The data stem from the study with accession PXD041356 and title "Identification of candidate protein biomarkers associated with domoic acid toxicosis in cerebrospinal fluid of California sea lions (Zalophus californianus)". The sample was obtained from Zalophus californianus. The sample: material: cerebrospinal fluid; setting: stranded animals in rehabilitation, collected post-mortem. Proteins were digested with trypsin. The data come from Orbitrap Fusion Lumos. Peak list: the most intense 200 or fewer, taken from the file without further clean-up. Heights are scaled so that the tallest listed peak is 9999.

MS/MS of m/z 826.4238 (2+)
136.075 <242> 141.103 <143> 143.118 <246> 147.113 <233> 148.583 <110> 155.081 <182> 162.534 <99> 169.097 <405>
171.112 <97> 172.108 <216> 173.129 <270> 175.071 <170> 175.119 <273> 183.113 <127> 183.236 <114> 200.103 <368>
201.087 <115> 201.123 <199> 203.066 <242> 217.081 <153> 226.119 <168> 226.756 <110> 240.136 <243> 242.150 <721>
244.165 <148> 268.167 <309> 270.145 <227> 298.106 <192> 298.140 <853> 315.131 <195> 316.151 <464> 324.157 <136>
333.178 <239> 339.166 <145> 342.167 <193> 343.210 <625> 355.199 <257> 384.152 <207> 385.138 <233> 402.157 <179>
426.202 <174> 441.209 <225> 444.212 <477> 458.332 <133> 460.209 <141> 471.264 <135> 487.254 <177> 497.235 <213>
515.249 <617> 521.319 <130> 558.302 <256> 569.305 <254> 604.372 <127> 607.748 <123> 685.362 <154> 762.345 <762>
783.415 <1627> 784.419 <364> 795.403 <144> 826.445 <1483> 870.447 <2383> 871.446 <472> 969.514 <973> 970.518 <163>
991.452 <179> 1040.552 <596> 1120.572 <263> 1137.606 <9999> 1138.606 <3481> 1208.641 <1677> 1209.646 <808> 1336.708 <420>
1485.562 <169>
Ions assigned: y1 +R 175.12, y3 +PA 343.21, y4 +Q 471.26, y5 +S 558.30, y7 +PQ 783.42, y8 +S 870.45, y9 +V 969.51, y10 +A 1040.55, y11 +P 1137.61, y11++ 569.31, y12 +A 1208.64, y13 +Q 1336.71, b2 +DS 203.07, b3 +I 316.15, b4 +Q 444.21, b5 +A 515.25, y11-NH3 1120.57, b3-H2O 298.14, b4-H2O 426.20, b5-H2O 497.24, a2 175.07, a5 487.25, internal-AP-CO 141.10, internal-AV-CO 143.12, internal-AP 169.10, internal-AV 171.11, internal-QA-CO 172.11, internal-SI-CO 173.13, internal-SI-H2O 183.11, internal-QA 200.10, internal-SI 201.12, internal-PQ 226.12, internal-APA 240.14, internal-IQ 242.15, internal-PAV 268.17, internal-PAVS 355.20, internal-PQSQ 441.21, y7 iso1 784.42, y8 iso1 871.45, y9 iso1 970.52, y11 iso1 1138.61, y12 iso1 1209.65
Suggested sequence: DSIQAPAVSPQSQPAR [very high]
Calculated mass: 1650.8325 Da
Source protein: Carnitine O-palmitoyltransferase 2, mitochondrial (CPT2, A0A6J2BFH6)
Protein positions: 391-406
Species: Zalophus californianus
Residues whose order the peaks leave open: D1-S2, P10-Q11, P14-A15